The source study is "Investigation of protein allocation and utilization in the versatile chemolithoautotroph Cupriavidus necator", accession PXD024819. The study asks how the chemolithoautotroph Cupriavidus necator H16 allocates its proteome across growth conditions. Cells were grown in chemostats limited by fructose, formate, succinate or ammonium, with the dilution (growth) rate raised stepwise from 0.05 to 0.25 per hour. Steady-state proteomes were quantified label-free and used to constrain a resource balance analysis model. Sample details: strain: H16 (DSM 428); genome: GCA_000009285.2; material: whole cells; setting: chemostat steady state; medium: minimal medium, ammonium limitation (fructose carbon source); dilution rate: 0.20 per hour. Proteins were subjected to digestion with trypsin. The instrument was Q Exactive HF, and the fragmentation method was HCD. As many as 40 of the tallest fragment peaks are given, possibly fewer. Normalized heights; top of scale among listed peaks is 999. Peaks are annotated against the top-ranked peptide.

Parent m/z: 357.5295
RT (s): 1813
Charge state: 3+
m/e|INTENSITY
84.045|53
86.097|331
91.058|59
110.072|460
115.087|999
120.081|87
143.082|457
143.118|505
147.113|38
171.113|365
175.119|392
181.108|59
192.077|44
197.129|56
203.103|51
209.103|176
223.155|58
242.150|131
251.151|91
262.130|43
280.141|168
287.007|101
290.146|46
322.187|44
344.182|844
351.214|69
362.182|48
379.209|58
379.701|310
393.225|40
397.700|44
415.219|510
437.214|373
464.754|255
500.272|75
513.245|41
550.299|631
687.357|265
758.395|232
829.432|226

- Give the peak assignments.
    175.119 y1 +R
  290.146 y2 +D
  437.214 y3 +F
  550.299 y4 +L
  687.357 y5 +H
  344.182 y5(2+)
  758.395 y6 +A
  379.701 y6(2+)
  829.432 y7 +A
  415.219 y7(2+)
  464.754 y8(2+) +V
  500.272 y9(2+) +A
  143.082 b2 +AA
  242.150 b3 +V
  115.087 a2
  143.118 int(AV-CO)
  171.113 int(AV)
  181.108 int(AH-CO)
  209.103 int(AH)
  223.155 int(HL-CO)
  251.151 int(HL)
  280.141 int(AAH)
  322.187 int(AHL)
  379.209 int(VAAH)
  393.225 int(AAHL)
  513.245 int(HLFD)
  86.097 imm. L/I
  110.072 imm. H
  120.081 imm. F

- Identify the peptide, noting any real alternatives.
  #1 AAVAAHLFDR 99%

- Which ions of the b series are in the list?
  b2 and b3.

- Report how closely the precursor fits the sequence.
  Calculated m/z 357.5296 implies an error of -0.2 ppm.

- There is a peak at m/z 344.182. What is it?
  At m/z 344.182 the ion is y5(2+), which denotes the last 5 residues (HLFDR), charge 2+.